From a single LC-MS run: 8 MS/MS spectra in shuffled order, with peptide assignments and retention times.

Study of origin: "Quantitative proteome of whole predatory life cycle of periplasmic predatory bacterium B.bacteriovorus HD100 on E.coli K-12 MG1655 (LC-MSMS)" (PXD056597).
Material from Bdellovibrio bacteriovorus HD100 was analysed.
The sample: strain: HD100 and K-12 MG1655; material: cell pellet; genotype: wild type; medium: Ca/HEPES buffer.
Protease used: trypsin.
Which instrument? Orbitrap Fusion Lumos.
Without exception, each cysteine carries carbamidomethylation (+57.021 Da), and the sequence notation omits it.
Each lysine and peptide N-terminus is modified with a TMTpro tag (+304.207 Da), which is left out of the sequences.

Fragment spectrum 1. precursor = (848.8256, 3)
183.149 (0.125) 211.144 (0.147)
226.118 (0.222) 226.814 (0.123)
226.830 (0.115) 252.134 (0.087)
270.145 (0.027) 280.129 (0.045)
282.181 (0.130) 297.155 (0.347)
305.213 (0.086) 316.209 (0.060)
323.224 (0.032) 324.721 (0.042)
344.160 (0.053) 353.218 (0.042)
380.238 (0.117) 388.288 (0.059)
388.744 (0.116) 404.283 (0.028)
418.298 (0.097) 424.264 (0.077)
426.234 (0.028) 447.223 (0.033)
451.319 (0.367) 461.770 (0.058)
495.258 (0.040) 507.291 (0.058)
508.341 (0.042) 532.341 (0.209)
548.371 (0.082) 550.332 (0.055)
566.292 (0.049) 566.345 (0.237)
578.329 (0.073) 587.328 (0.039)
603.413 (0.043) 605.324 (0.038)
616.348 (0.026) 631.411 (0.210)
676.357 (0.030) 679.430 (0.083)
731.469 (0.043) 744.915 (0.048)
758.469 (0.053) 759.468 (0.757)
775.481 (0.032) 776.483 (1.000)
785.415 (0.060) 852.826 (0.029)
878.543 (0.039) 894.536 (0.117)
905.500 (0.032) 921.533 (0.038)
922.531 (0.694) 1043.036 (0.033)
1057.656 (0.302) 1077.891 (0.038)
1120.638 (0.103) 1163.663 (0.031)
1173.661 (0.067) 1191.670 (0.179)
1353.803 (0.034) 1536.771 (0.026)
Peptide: LNVQYPTAPQAPLAPLDK, 99%
Annotation:
183.149 (0.125) [int. PL-CO] 211.144 (0.147) [int. PL]
226.118 (0.222) [int. PQ] 226.814 (0.123) [?]
226.830 (0.115) [?] 252.134 (0.087) [int. PTA-H2O]
270.145 (0.027) [int. PTA] 280.129 (0.045) [?]
282.181 (0.130) [int. APL] 297.155 (0.347) [int. APQ]
305.213 (0.086) [intact tag] 316.209 (0.060) [?]
323.224 (0.032) [?] 324.721 (0.042) [?]
344.160 (0.053) [?] 353.218 (0.042) [int. APLA]
380.238 (0.117) [?] 388.288 (0.059) [?]
388.744 (0.116) [y4++] 404.283 (0.028) [?]
418.298 (0.097) [b1] 424.264 (0.077) [y5++]
426.234 (0.028) [?] 447.223 (0.033) [?]
451.319 (0.367) [y1] 461.770 (0.058) [?]
495.258 (0.040) [int. PTAPQ] 507.291 (0.058) [int. PQAPL]
508.341 (0.042) [?] 532.341 (0.209) [b2]
548.371 (0.082) [?] 550.332 (0.055) [?]
566.292 (0.049) [int. PTAPQA] 566.345 (0.237) [y2]
578.329 (0.073) [int. PQAPLA] 587.328 (0.039) [?]
603.413 (0.043) [a3] 605.324 (0.038) [?]
616.348 (0.026) [?] 631.411 (0.210) [b3]
676.357 (0.030) [?] 679.430 (0.083) [y3]
731.469 (0.043) [a4] 744.915 (0.048) [?]
758.469 (0.053) [y4-H2O] 759.468 (0.757) [b4]
775.481 (0.032) [?] 776.483 (1.000) [y4]
785.415 (0.060) [?] 852.826 (0.029) [?]
878.543 (0.039) [?] 894.536 (0.117) [a5]
905.500 (0.032) [b5-NH3] 921.533 (0.038) [?]
922.531 (0.694) [b5] 1043.036 (0.033) [?]
1057.656 (0.302) [y7] 1077.891 (0.038) [?]
1120.638 (0.103) [b7] 1163.663 (0.031) [?]
1173.661 (0.067) [b8-H2O] 1191.670 (0.179) [b8]
1353.803 (0.034) [y10] 1536.771 (0.026) [?]
tR = 80.8 min

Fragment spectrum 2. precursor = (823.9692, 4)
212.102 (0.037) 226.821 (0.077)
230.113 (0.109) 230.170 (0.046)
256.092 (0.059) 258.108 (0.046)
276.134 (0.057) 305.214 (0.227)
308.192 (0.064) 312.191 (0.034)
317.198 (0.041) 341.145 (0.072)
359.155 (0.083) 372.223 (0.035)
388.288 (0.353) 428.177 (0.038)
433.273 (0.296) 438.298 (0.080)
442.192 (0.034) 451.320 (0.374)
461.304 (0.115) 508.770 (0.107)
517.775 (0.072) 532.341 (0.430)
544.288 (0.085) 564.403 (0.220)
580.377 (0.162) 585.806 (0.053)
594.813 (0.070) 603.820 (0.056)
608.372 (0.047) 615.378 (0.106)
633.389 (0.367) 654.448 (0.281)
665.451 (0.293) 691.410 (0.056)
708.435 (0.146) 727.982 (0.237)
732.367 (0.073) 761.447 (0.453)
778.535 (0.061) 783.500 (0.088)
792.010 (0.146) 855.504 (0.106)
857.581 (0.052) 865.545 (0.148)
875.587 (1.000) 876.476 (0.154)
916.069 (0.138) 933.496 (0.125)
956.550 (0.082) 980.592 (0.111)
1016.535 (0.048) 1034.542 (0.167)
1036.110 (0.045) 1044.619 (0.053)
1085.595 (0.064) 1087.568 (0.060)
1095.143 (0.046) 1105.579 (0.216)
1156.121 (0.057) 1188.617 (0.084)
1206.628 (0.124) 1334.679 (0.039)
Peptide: QVTQNGTATQETFQFKPLTLK, 99%
Annotation:
212.102 (0.037) [int. TQ-H2O] 226.821 (0.077) [?]
230.113 (0.109) [int. TQ] 230.170 (0.046) [?]
256.092 (0.059) [?] 258.108 (0.046) [int. QE]
276.134 (0.057) [int. FQ] 305.214 (0.227) [intact tag]
308.192 (0.064) [?] 312.191 (0.034) [int. PLT]
317.198 (0.041) [?] 341.145 (0.072) [int. TQE-H2O]
359.155 (0.083) [int. TQE] 372.223 (0.035) [?]
388.288 (0.353) [?] 428.177 (0.038) [?]
433.273 (0.296) [b1] 438.298 (0.080) [y5++]
442.192 (0.034) [?] 451.320 (0.374) [y1]
461.304 (0.115) [?] 508.770 (0.107) [?]
517.775 (0.072) [?] 532.341 (0.430) [b2]
544.288 (0.085) [?] 564.403 (0.220) [y2]
580.377 (0.162) [int. FK] 585.806 (0.053) [?]
594.813 (0.070) [?] 603.820 (0.056) [?]
608.372 (0.047) [?] 615.378 (0.106) [b3-H2O]
633.389 (0.367) [b3] 654.448 (0.281) [y6++]
665.451 (0.293) [y3] 691.410 (0.056) [?]
708.435 (0.146) [int. QFK] 727.982 (0.237) [y7++]
732.367 (0.073) [?] 761.447 (0.453) [b4]
778.535 (0.061) [y4] 783.500 (0.088) [y8-NH3++]
792.010 (0.146) [y8++] 855.504 (0.106) [int. FQFK]
857.581 (0.052) [y5-H2O] 865.545 (0.148) [y9++]
875.587 (1.000) [y5] 876.476 (0.154) [?]
916.069 (0.138) [y10++] 933.496 (0.125) [?]
956.550 (0.082) [?] 980.592 (0.111) [y11++]
1016.535 (0.048) [b7-NH3] 1034.542 (0.167) [?]
1036.110 (0.045) [y12-NH3++] 1044.619 (0.053) [y12++]
1085.595 (0.064) [?] 1087.568 (0.060) [b8-NH3]
1095.143 (0.046) [y13++] 1105.579 (0.216) [?]
1156.121 (0.057) [?] 1188.617 (0.084) [b9-NH3]
1206.628 (0.124) [?] 1334.679 (0.039) [?]
tR = 80.2 min

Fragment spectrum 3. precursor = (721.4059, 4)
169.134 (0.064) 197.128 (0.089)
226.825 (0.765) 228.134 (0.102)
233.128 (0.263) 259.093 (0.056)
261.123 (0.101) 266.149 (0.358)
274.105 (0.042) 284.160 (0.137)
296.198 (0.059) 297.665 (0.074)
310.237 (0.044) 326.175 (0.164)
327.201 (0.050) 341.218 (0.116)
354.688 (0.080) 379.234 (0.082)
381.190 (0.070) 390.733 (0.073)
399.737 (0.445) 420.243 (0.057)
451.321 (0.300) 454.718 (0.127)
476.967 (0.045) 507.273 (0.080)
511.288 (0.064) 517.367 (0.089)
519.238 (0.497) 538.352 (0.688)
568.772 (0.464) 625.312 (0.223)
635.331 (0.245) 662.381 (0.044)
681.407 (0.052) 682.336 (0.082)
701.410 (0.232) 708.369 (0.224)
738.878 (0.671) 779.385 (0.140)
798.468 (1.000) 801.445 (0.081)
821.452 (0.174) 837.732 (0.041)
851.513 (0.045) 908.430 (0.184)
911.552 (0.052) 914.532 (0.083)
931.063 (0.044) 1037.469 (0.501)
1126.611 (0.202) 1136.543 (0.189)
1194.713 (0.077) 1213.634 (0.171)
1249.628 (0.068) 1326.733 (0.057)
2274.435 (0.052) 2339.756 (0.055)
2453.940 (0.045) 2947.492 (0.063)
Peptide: DSQSGEEVLNLLVPVSIPYSK, 99%
Annotation:
169.134 (0.064) [int. VP-CO] 197.128 (0.089) [int. VP]
226.825 (0.765) [?] 228.134 (0.102) [int. LN]
233.128 (0.263) [int. PY-CO] 259.093 (0.056) [int. EE]
261.123 (0.101) [int. PY] 266.149 (0.358) [int. PVS-H2O]
274.105 (0.042) [int. SGE] 284.160 (0.137) [int. PVS]
296.198 (0.059) [int. VPV] 297.665 (0.074) [?]
310.237 (0.044) [?] 326.175 (0.164) [?]
327.201 (0.050) [int. VLN] 341.218 (0.116) [int. LNL]
354.688 (0.080) [?] 379.234 (0.082) [?]
381.190 (0.070) [?] 390.733 (0.073) [y4-H2O++]
399.737 (0.445) [y4++] 420.243 (0.057) [b1]
451.321 (0.300) [y1] 454.718 (0.127) [?]
476.967 (0.045) [?] 507.273 (0.080) [b2]
511.288 (0.064) [?] 517.367 (0.089) [?]
519.238 (0.497) [?] 538.352 (0.688) [y2]
568.772 (0.464) [?] 625.312 (0.223) [?]
635.331 (0.245) [b3] 662.381 (0.044) [?]
681.407 (0.052) [?] 682.336 (0.082) [?]
701.410 (0.232) [y3] 708.369 (0.224) [?]
738.878 (0.671) [?] 779.385 (0.140) [b5]
798.468 (1.000) [y4] 801.445 (0.081) [?]
821.452 (0.174) [?] 837.732 (0.041) [?]
851.513 (0.045) [?] 908.430 (0.184) [b6]
911.552 (0.052) [y5] 914.532 (0.083) [?]
931.063 (0.044) [?] 1037.469 (0.501) [b7]
1126.611 (0.202) [?] 1136.543 (0.189) [b8]
1194.713 (0.077) [y8] 1213.634 (0.171) [?]
1249.628 (0.068) [b9] 1326.733 (0.057) [?]
2274.435 (0.052) [?] 2339.756 (0.055) [?]
2453.940 (0.045) [?] 2947.492 (0.063) [?]
tR = 91.1 min

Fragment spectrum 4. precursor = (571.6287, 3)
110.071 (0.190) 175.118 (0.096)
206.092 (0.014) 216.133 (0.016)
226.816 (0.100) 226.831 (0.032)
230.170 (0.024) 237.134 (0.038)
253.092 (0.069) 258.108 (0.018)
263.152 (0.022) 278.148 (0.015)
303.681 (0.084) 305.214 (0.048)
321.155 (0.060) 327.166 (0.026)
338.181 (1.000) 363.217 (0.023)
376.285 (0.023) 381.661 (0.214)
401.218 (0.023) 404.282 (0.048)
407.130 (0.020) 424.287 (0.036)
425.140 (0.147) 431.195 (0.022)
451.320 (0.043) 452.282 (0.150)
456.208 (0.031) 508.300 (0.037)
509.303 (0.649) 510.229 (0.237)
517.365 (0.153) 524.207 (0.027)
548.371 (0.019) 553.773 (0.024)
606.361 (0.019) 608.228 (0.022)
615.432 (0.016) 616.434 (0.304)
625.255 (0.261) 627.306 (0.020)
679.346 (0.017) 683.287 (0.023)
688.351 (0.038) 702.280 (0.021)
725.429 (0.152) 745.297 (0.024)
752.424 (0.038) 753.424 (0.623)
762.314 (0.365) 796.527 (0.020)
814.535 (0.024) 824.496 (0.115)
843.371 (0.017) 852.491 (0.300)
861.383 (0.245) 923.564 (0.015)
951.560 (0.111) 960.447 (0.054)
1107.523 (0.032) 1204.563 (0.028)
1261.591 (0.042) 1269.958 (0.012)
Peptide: FGPFVVHDGDYR, 99%
Annotation:
110.071 (0.190) [imm H] 175.118 (0.096) [y1]
206.092 (0.014) [?] 216.133 (0.016) [?]
226.816 (0.100) [?] 226.831 (0.032) [?]
230.170 (0.024) [?] 237.134 (0.038) [int. VH]
253.092 (0.069) [int. HD] 258.108 (0.018) [?]
263.152 (0.022) [?] 278.148 (0.015) [?]
303.681 (0.084) [?] 305.214 (0.048) [intact tag]
321.155 (0.060) [y2-NH3] 327.166 (0.026) [?]
338.181 (1.000) [y2] 363.217 (0.023) [?]
376.285 (0.023) [?] 381.661 (0.214) [y6++]
401.218 (0.023) [int. GPFV] 404.282 (0.048) [?]
407.130 (0.020) [?] 424.287 (0.036) [a1]
425.140 (0.147) [int. HDGD] 431.195 (0.022) [y7++]
451.320 (0.043) [?] 452.282 (0.150) [b1]
456.208 (0.031) [?] 508.300 (0.037) [?]
509.303 (0.649) [b2] 510.229 (0.237) [y4]
517.365 (0.153) [?] 524.207 (0.027) [?]
548.371 (0.019) [?] 553.773 (0.024) [?]
606.361 (0.019) [b3] 608.228 (0.022) [y5-NH3]
615.432 (0.016) [?] 616.434 (0.304) [?]
625.255 (0.261) [y5] 627.306 (0.020) [?]
679.346 (0.017) [b10-H2O++] 683.287 (0.023) [?]
688.351 (0.038) [b10++] 702.280 (0.021) [?]
725.429 (0.152) [a4] 745.297 (0.024) [?]
752.424 (0.038) [?] 753.424 (0.623) [b4]
762.314 (0.365) [y6] 796.527 (0.020) [?]
814.535 (0.024) [?] 824.496 (0.115) [a5]
843.371 (0.017) [y7-H2O] 852.491 (0.300) [b5]
861.383 (0.245) [y7] 923.564 (0.015) [a6]
951.560 (0.111) [b6] 960.447 (0.054) [y8]
1107.523 (0.032) [y9] 1204.563 (0.028) [y10]
1261.591 (0.042) [y11] 1269.958 (0.012) [?]
tR = 68.2 min

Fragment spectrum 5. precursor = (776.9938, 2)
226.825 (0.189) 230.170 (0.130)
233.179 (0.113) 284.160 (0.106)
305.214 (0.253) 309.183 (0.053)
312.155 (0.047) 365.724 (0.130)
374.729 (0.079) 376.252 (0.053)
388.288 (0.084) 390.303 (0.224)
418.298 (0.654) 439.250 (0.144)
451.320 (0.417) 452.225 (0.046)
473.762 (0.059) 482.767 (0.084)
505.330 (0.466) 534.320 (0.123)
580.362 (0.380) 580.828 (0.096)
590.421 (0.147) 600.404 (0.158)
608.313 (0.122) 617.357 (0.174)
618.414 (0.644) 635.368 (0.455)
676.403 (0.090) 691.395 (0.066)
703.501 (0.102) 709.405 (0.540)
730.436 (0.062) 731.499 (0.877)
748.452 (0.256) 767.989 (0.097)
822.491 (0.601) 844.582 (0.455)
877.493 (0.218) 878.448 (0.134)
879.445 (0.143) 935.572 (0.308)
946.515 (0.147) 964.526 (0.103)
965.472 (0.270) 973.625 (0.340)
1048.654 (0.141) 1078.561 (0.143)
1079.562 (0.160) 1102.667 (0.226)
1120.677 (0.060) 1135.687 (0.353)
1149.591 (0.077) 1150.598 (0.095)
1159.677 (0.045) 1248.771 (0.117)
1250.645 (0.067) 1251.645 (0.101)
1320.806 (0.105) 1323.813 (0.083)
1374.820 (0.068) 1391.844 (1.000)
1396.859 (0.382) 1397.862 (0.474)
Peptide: LSLIIEEK, 99%
Annotation:
226.825 (0.189) [?] 230.170 (0.130) [?]
233.179 (0.113) [?] 284.160 (0.106) [?]
305.214 (0.253) [intact tag] 309.183 (0.053) [?]
312.155 (0.047) [?] 365.724 (0.130) [?]
374.729 (0.079) [?] 376.252 (0.053) [?]
388.288 (0.084) [?] 390.303 (0.224) [a1]
418.298 (0.654) [b1] 439.250 (0.144) [?]
451.320 (0.417) [y1] 452.225 (0.046) [?]
473.762 (0.059) [?] 482.767 (0.084) [?]
505.330 (0.466) [b2] 534.320 (0.123) [?]
580.362 (0.380) [y2] 580.828 (0.096) [?]
590.421 (0.147) [a3] 600.404 (0.158) [b3-H2O]
608.313 (0.122) [?] 617.357 (0.174) [?]
618.414 (0.644) [b3] 635.368 (0.455) [?]
676.403 (0.090) [?] 691.395 (0.066) [y3-H2O]
703.501 (0.102) [a4] 709.405 (0.540) [y3]
730.436 (0.062) [?] 731.499 (0.877) [b4]
748.452 (0.256) [?] 767.989 (0.097) [p-H2O++]
822.491 (0.601) [y4] 844.582 (0.455) [b5]
877.493 (0.218) [?] 878.448 (0.134) [?]
879.445 (0.143) [?] 935.572 (0.308) [y5]
946.515 (0.147) [?] 964.526 (0.103) [?]
965.472 (0.270) [?] 973.625 (0.340) [b6]
1048.654 (0.141) [y6] 1078.561 (0.143) [?]
1079.562 (0.160) [?] 1102.667 (0.226) [b7]
1120.677 (0.060) [?] 1135.687 (0.353) [y7]
1149.591 (0.077) [?] 1150.598 (0.095) [?]
1159.677 (0.045) [?] 1248.771 (0.117) [?]
1250.645 (0.067) [?] 1251.645 (0.101) [?]
1320.806 (0.105) [?] 1323.813 (0.083) [?]
1374.820 (0.068) [?] 1391.844 (1.000) [?]
1396.859 (0.382) [?] 1397.862 (0.474) [?]
Probably mixed in: ASATIESLTALSGNVGVNYR, charge 3, m/z 776.42; its peaks: y3 452.225, b3 534.320, y5 608.313, b4 635.368, b5 748.452, b6 877.493, y8 878.448, b7 964.526, y10 1078.561, y12 1250.645
tR = 82.9 min

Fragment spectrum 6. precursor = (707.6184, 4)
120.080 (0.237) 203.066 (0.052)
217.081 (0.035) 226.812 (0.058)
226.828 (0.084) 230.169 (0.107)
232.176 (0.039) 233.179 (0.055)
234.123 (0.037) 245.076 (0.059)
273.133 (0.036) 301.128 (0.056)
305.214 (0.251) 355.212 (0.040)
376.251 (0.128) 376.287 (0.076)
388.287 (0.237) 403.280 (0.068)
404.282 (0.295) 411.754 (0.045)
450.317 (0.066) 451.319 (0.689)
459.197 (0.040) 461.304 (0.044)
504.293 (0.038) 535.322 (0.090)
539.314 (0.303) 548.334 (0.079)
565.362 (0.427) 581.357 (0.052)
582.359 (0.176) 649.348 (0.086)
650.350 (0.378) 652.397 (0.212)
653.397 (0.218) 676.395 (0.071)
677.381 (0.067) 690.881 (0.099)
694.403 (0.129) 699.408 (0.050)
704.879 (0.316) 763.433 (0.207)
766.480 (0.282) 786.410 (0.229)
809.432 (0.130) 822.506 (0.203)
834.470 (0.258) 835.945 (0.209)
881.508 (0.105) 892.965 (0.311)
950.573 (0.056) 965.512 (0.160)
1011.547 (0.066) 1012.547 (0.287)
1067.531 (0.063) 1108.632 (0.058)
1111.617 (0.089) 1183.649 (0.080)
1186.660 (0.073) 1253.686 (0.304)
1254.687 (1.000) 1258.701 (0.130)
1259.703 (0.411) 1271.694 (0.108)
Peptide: AYLGLQGTYHYVNFSDENK, 95%
Annotation:
120.080 (0.237) [imm F] 203.066 (0.052) [int. SD]
217.081 (0.035) [int. DE-CO] 226.812 (0.058) [?]
226.828 (0.084) [?] 230.169 (0.107) [?]
232.176 (0.039) [?] 233.179 (0.055) [?]
234.123 (0.037) [?] 245.076 (0.059) [int. DE]
273.133 (0.036) [int. YH-CO] 301.128 (0.056) [int. YH]
305.214 (0.251) [intact tag] 355.212 (0.040) [?]
376.251 (0.128) [b1] 376.287 (0.076) [?]
388.287 (0.237) [?] 403.280 (0.068) [?]
404.282 (0.295) [?] 411.754 (0.045) [?]
450.317 (0.066) [?] 451.319 (0.689) [y1]
459.197 (0.040) [int. GTYH] 461.304 (0.044) [?]
504.293 (0.038) [?] 535.322 (0.090) [?]
539.314 (0.303) [b2] 548.334 (0.079) [y2-NH3]
565.362 (0.427) [y2] 581.357 (0.052) [?]
582.359 (0.176) [?] 649.348 (0.086) [?]
650.350 (0.378) [?] 652.397 (0.212) [b3]
653.397 (0.218) [?] 676.395 (0.071) [y3-H2O]
677.381 (0.067) [y3-NH3] 690.881 (0.099) [?]
694.403 (0.129) [y3] 699.408 (0.050) [?]
704.879 (0.316) [b10++] 763.433 (0.207) [?]
766.480 (0.282) [?] 786.410 (0.229) [b11++]
809.432 (0.130) [y4] 822.506 (0.203) [b5]
834.470 (0.258) [?] 835.945 (0.209) [b12++]
881.508 (0.105) [?] 892.965 (0.311) [b13++]
950.573 (0.056) [?] 965.512 (0.160) [?]
1011.547 (0.066) [?] 1012.547 (0.287) [?]
1067.531 (0.063) [b16++] 1108.632 (0.058) [b8]
1111.617 (0.089) [?] 1183.649 (0.080) [?]
1186.660 (0.073) [?] 1253.686 (0.304) [b9-H2O]
1254.687 (1.000) [?] 1258.701 (0.130) [?]
1259.703 (0.411) [?] 1271.694 (0.108) [b9]
Probably mixed in: VMDLAMK, charge 2, m/z 708.42; its peaks: b2 535.322, y2 582.359, b3 650.350, y3 653.397, b4 763.433, y4 766.480, b5 834.470, y5 881.508, b6 965.512, y6 1012.547
tR = 74.1 min

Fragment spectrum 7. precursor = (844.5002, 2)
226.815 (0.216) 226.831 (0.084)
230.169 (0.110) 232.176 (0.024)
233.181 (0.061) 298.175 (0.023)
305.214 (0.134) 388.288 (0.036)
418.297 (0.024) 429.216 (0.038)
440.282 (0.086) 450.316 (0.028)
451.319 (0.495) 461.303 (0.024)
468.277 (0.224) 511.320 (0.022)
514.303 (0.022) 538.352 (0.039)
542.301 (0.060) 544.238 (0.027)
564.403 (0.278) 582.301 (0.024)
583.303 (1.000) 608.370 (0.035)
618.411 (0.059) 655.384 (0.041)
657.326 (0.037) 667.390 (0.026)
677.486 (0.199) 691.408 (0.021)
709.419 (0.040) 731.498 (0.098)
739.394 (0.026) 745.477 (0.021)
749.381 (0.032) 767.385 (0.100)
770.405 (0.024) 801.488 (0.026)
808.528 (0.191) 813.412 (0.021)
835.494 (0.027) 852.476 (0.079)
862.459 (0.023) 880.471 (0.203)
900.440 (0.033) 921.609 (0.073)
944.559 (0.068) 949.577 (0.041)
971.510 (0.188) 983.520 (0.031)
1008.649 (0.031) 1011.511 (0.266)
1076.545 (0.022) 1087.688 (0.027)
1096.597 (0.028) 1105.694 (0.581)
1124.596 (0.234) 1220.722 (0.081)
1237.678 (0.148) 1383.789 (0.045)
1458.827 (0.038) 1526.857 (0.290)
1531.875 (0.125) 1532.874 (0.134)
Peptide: YDPSLMLIK, 99%
Annotation:
226.815 (0.216) [?] 226.831 (0.084) [?]
230.169 (0.110) [?] 232.176 (0.024) [?]
233.181 (0.061) [?] 298.175 (0.023) [int. PSL]
305.214 (0.134) [intact tag] 388.288 (0.036) [?]
418.297 (0.024) [?] 429.216 (0.038) [int. PSLM]
440.282 (0.086) [a1] 450.316 (0.028) [?]
451.319 (0.495) [y1] 461.303 (0.024) [?]
468.277 (0.224) [b1] 511.320 (0.022) [?]
514.303 (0.022) [?] 538.352 (0.039) [?]
542.301 (0.060) [int. PSLML] 544.238 (0.027) [?]
564.403 (0.278) [y2] 582.301 (0.024) [?]
583.303 (1.000) [b2] 608.370 (0.035) [?]
618.411 (0.059) [?] 655.384 (0.041) [int. PSLMLI]
657.326 (0.037) [?] 667.390 (0.026) [?]
677.486 (0.199) [y3] 691.408 (0.021) [?]
709.419 (0.040) [?] 731.498 (0.098) [?]
739.394 (0.026) [a4] 745.477 (0.021) [?]
749.381 (0.032) [b4-H2O] 767.385 (0.100) [b4]
770.405 (0.024) [?] 801.488 (0.026) [?]
808.528 (0.191) [y4] 813.412 (0.021) [?]
835.494 (0.027) [p-H2O++] 852.476 (0.079) [a5]
862.459 (0.023) [b5-H2O] 880.471 (0.203) [b5]
900.440 (0.033) [?] 921.609 (0.073) [y5]
944.559 (0.068) [?] 949.577 (0.041) [?]
971.510 (0.188) [?] 983.520 (0.031) [a6]
1008.649 (0.031) [y6] 1011.511 (0.266) [b6]
1076.545 (0.022) [?] 1087.688 (0.027) [y7-H2O]
1096.597 (0.028) [a7] 1105.694 (0.581) [y7]
1124.596 (0.234) [b7] 1220.722 (0.081) [y8]
1237.678 (0.148) [b8] 1383.789 (0.045) [?]
1458.827 (0.038) [?] 1526.857 (0.290) [?]
1531.875 (0.125) [?] 1532.874 (0.134) [?]
tR = 82.8 min

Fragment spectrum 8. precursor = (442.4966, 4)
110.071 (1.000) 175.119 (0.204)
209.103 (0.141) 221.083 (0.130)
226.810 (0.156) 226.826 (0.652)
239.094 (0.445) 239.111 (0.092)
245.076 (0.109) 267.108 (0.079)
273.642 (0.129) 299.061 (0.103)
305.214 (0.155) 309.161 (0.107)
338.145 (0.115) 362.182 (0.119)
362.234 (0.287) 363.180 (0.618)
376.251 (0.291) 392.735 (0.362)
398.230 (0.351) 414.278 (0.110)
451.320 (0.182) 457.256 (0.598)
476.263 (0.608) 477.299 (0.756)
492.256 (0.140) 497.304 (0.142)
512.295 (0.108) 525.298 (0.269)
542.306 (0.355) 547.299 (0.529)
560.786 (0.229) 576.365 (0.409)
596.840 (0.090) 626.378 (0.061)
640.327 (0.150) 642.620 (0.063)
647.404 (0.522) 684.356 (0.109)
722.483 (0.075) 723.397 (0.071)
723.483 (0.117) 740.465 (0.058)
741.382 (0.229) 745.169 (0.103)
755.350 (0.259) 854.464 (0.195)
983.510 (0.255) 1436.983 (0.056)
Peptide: ATVAHELGHALGMR, 99%
Annotation:
110.071 (1.000) [imm H] 175.119 (0.204) [y1]
209.103 (0.141) [int. AH] 221.083 (0.130) [?]
226.810 (0.156) [?] 226.826 (0.652) [?]
239.094 (0.445) [?] 239.111 (0.092) [int. HE-CO]
245.076 (0.109) [?] 267.108 (0.079) [int. HE]
273.642 (0.129) [?] 299.061 (0.103) [?]
305.214 (0.155) [intact tag] 309.161 (0.107) [?]
338.145 (0.115) [int. AHE] 362.182 (0.119) [?]
362.234 (0.287) [?] 363.180 (0.618) [y3]
376.251 (0.291) [b1] 392.735 (0.362) [b5++]
398.230 (0.351) [?] 414.278 (0.110) [?]
451.320 (0.182) [?] 457.256 (0.598) [b6++]
476.263 (0.608) [y4] 477.299 (0.756) [b2]
492.256 (0.140) [y9++] 497.304 (0.142) [?]
512.295 (0.108) [?] 525.298 (0.269) [?]
542.306 (0.355) [b8++] 547.299 (0.529) [y5]
560.786 (0.229) [y10++] 576.365 (0.409) [b3]
596.840 (0.090) [?] 626.378 (0.061) [?]
640.327 (0.150) [?] 642.620 (0.063) [?]
647.404 (0.522) [b4] 684.356 (0.109) [y6]
722.483 (0.075) [?] 723.397 (0.071) [?]
723.483 (0.117) [?] 740.465 (0.058) [?]
741.382 (0.229) [y7] 745.169 (0.103) [?]
755.350 (0.259) [?] 854.464 (0.195) [y8]
983.510 (0.255) [y9] 1436.983 (0.056) [?]
tR = 62.6 min